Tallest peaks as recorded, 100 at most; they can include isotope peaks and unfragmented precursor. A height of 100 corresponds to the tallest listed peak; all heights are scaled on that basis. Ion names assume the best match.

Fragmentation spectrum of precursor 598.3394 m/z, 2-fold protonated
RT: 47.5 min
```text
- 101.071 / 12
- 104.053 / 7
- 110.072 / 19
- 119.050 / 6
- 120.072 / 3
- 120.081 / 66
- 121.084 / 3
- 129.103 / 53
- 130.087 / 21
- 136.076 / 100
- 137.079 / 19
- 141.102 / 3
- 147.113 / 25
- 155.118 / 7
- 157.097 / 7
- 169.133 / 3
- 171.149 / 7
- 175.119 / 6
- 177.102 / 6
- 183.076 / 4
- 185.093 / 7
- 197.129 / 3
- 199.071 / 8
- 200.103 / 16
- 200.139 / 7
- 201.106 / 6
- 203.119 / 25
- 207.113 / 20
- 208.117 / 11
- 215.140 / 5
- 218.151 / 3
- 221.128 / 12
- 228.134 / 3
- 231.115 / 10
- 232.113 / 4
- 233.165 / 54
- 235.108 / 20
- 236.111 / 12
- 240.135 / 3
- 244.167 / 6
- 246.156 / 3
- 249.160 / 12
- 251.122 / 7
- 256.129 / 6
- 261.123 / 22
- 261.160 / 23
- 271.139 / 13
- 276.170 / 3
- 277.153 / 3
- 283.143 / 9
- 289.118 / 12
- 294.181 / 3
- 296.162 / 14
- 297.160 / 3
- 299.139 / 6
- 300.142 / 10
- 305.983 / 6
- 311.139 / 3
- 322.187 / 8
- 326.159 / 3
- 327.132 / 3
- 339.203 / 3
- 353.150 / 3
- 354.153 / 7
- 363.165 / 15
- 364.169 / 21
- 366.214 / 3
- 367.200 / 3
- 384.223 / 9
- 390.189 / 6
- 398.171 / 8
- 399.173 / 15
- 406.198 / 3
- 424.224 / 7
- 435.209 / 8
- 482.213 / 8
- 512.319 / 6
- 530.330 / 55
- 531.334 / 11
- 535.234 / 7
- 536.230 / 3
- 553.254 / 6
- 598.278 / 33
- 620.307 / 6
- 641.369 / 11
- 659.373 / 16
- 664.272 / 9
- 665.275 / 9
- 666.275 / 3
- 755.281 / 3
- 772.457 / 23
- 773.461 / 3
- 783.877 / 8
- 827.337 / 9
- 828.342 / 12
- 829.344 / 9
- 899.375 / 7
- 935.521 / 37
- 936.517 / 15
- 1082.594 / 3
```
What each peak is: 147.113 [y1 +K] | 530.330 [y5] | 659.373 [y6 +E] | 772.457 [y7 +L] | 935.521 [y8 +Y] | 1082.594 [y9 +F] | 261.160 [b2 +LF] | 424.224 [b3 +Y] | 129.103 [y1-H2O] | 130.087 [y1-NH3] | 512.319 [y5-H2O] | 233.165 [a2] | 249.160 [YL-CO internal] | 256.129 [PGT internal] | 277.153 [YL internal] | 283.143 [FY-CO internal] | 311.139 [FY internal] | 384.223 [PGTK internal] | 406.198 [YLE internal] | 120.081 [Imm-F] | 136.076 [Imm-Y] | 121.084 [Imm-F isotope] | 137.079 [Imm-Y isotope] | 531.334 [y5 isotope] | 773.461 [y7 isotope] | 936.517 [y8 isotope]
Top hit: LFYLEPGTKK
Certainty: favoured
Also possible: LFYIEPGTKK [outside chance]
These differ only by I and L, which have the same mass.
Measured neutral mass: 1194.664 Da

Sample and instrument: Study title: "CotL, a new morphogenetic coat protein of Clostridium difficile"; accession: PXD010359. The sample was taken from Clostridioides difficile 630. Recorded for this sample: strain: 630; material: spores; extract: total spore proteins, urea 8 M. The digest was prepared with trypsin. Which instrument and fragmentation? Q Exactive HF and HCD.